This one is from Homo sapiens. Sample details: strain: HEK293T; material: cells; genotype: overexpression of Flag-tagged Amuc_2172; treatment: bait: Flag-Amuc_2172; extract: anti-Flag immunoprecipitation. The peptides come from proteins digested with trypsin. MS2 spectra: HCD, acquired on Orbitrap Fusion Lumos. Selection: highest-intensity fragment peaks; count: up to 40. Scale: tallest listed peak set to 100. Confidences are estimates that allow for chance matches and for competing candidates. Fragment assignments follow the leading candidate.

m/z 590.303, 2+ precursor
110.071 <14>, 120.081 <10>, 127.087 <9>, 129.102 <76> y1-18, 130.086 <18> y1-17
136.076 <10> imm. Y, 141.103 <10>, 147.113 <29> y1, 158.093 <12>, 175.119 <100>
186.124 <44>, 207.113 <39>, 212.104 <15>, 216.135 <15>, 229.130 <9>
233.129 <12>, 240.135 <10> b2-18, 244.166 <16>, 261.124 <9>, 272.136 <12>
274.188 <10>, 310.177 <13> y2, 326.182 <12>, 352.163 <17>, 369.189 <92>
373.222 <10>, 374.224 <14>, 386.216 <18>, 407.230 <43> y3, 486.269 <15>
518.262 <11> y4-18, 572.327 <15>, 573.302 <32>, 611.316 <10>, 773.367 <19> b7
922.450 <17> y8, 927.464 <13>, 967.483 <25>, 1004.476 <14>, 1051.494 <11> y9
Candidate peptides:
#1 KEGETVEPYK, 90%
Mods: none
Molecular formula: C52H82N12O19
Calculated monoisotopic mass: 1178.5819 Da
Share of listed intensity explained: 29%
Bonds covered: 5 of 9
Protein: ATP-dependent RNA helicase A (DHX9, Q08211)
Position in protein: 266-275
Organism: Homo sapiens
Stretches of unproven order: G3-E7